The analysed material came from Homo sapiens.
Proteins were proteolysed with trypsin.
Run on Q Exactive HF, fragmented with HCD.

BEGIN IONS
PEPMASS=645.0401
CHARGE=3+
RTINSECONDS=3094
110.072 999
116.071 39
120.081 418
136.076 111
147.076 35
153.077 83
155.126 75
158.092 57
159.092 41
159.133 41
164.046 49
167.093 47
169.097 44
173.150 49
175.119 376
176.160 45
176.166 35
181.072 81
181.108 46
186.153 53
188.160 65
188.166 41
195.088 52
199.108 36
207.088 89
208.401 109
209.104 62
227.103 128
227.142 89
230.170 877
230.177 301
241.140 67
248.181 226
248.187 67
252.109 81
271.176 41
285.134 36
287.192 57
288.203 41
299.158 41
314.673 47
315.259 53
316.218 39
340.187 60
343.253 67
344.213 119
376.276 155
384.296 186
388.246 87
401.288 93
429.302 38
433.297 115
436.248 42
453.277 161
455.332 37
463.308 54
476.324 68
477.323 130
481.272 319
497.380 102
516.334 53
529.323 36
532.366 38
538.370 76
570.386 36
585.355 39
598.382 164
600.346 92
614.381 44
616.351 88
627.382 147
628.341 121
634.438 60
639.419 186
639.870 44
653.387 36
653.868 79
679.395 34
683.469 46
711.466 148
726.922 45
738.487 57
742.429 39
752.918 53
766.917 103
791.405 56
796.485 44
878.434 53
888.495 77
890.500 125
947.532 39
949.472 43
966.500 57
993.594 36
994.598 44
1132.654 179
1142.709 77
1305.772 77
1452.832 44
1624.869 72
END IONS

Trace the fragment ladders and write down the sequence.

The precursor appears at m/z 645.0401 with charge 3+; its neutral mass is 1932.098 Da.

Take water plus a proton (19.018) as the start and read the y series from the C-terminus:
y1 175.119: +156.101 = R
y2 288.203: +113.084 = L/I
y3 401.288: +113.085 = L/I
y5 627.382: +226.094 = a gap consistent with E + P
y 1142.709: +515.327 = an unresolved gap
y 1305.772: +163.063 = Y
y 1452.832: +147.060 = F
From the final y ion to the whole peptide (MH+): 480.27 = a gap consistent with H + N, after taking off the terminal +229.16

b-ion series, N-terminus onward, starting at 1.007 (a proton):
b1 287.192: +286.185 = G with the terminal +229.16
b2 344.213: +57.021 = G
b3 481.272: +137.059 = H
b4 628.341: +147.069 = F
b5 791.405: +163.064 = Y
b6 878.434: +87.029 = S
b7 949.472: +71.038 = A

Joining the ladders at b 949.472 and y 627.382: 357.26 = K(+229.16)

That gives [TMT6plex]-GGHFYSAK[TMT6plex]<226.094>LLR; these steps do not settle the rest. I and L are not distinguished.

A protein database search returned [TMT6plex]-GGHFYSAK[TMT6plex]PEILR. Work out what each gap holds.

226.094 = PE (calculated 226.095)
The whole peptide comes to 1932.099 Da, against 1932.098 measured.

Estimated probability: 99%
Annotation:
* 175.119 = y1
* 288.203 = y2
* 401.288 = y3
* 627.382 = y5
* 1142.709 = y8
* 1305.772 = y9
* 653.387 = y9^2+
* 1452.832 = y10
* 726.922 = y10^2+
* 287.192 = b1
* 344.213 = b2
* 481.272 = b3
* 241.140 = b3^2+
* 628.341 = b4
* 314.673 = b4^2+
* 791.405 = b5
* 878.434 = b6
* 949.472 = b7
* 653.868 = b8^2+
* 766.917 = b10^2+
* 158.092 = y1-NH3
* 271.176 = y2-NH3
* 316.218 = a2
* 453.277 = a3
* 600.346 = a4
* 340.187 = PEI internal
* 516.334 = SAK[TMT6plex] internal
* 679.395 = YSAK[TMT6plex] internal
* 110.072 = Imm-H
* 120.081 = Imm-F
* 136.076 = Imm-Y
* 230.170 = cleaved tag